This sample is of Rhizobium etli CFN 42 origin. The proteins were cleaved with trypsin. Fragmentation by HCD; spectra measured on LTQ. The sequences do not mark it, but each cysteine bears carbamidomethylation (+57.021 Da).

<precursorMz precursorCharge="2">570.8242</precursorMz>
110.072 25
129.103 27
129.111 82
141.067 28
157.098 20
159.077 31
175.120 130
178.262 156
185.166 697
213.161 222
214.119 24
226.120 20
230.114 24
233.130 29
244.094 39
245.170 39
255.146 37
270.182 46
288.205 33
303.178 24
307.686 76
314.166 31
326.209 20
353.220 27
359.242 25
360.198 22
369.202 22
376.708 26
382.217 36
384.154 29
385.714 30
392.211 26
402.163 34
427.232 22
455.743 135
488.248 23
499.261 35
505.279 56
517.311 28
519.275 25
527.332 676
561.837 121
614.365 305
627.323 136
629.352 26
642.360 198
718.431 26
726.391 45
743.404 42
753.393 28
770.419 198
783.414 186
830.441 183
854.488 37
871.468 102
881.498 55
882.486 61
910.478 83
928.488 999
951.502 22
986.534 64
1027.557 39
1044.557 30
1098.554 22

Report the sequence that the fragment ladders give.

For precursor m/z 570.8242 and charge 2+: neutral mass 1139.634 Da.

Start at 19.018 (water plus a proton) and follow the y series from the C-terminus:
y1 175.120: +156.102 = R
y2 288.205: +113.085 = L/I
y3 359.242: +71.037 = A
y5 527.332: +168.090 = a gap that may be A + P (this step gives no order)
y6 642.360: +115.028 = D
y7 770.419: +128.059 = Q
y8 871.468: +101.049 = T
y9 928.488: +57.020 = G
y10 1027.557: +99.069 = V
From the last y ion up to MH+: 113.08 = L/I

b series, N-terminal end first, starting from the mass of a proton (1.007):
b2 213.161: +212.154 = a gap that may be L/I + V (this step gives no order)
b3 270.182: +57.021 = G

So far the sequence reads LVGTQD<gap 168.090>ALR, with masses in place of the unread parts. Any L could be I.

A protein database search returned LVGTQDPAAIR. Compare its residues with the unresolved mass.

PA weighs 168.090, for the gap of 168.090.
Its calculated mass is 1139.630 Da, and the precursor gives 1139.634.

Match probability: 99%
Assignments: 175.120 = y1 | 288.205 = y2 | 359.242 = y3 | 527.332 = y5 | 642.360 = y6 | 770.419 = y7 | 385.714 = y7^2 | 871.468 = y8 | 928.488 = y9 | 1027.557 = y10 | 213.161 = b2 | 270.182 = b3 | 753.393 = y7-NH3 | 376.708 = y7-H2O^2 | 427.232 = y8-H2O^2 | 910.478 = y9-H2O | 455.743 = y9-H2O^2 | 505.279 = y10-H2O^2 | 353.220 = b4-H2O | 185.166 = a2 | 129.103 = internal VG-CO | 141.067 = internal GT-H2O | 157.098 = internal VG | 159.077 = internal GT | 230.114 = internal TQ | 244.094 = internal QD | 402.163 = internal GTQD
Likely also present: QRVDQVGVSEPTIQR, charge 3, m/z 571.31; its peaks: 303.178 = y2 | 499.261 = b4 | 517.311 = y4 | 614.365 = y5 | 627.323 = b5 | 726.391 = b6 | 743.404 = y6 | 783.414 = b7 | 830.441 = y7 | 882.486 = b8 | 986.534 = y9 | 1098.554 = b10